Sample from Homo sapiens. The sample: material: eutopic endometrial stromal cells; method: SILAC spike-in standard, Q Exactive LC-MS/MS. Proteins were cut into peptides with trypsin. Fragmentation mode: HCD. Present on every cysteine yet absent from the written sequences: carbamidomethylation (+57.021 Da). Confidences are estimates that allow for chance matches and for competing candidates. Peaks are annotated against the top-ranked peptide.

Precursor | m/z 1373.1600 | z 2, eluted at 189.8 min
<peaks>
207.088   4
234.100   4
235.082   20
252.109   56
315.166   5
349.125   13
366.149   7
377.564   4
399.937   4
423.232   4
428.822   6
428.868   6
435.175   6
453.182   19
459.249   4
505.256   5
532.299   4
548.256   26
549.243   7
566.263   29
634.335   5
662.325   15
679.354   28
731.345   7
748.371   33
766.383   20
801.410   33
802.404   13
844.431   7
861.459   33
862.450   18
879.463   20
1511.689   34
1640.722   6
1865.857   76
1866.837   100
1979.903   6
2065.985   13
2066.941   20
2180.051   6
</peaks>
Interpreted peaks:
| m/z | ion |
|---|---|
| 234.100 | b2-H2O |
| 235.082 | b2-NH3 |
| 252.109 | b2 |
| 315.166 | internal-NSL |
| 349.125 | b3-NH3 |
| 366.149 | b3 |
| 435.175 | b4-H2O |
| 453.182 | b4 |
| 505.256 | y4 |
| 548.256 | b5-H2O |
| 549.243 | b5-NH3 |
| 566.263 | b5 |
| 662.325 | b6-NH3 |
| 679.354 | b6 |
| 748.371 | b7-H2O |
| 766.383 | b7 |
| 801.410 | y7 |
| 861.459 | b8-H2O |
| 862.450 | b8-NH3 |
| 879.463 | b8 |
| 1511.689 | y13 |
| 1640.722 | y14 |
| 1865.857 | y16 |
| 2065.985 | y18 |
Peptide: NHNSLLSLPQEPYSFSEPAQQAMR picked at isotope +1
Posterior probability: 45%
Other contenders: NHNSLLSLPQ(deam)EPYSFSEPAQQAMR 40%
Source protein: Lysosomal alpha-glucosidase (GAA, P10253)
Neutral mass: 2744.305 Da (M+1 peak)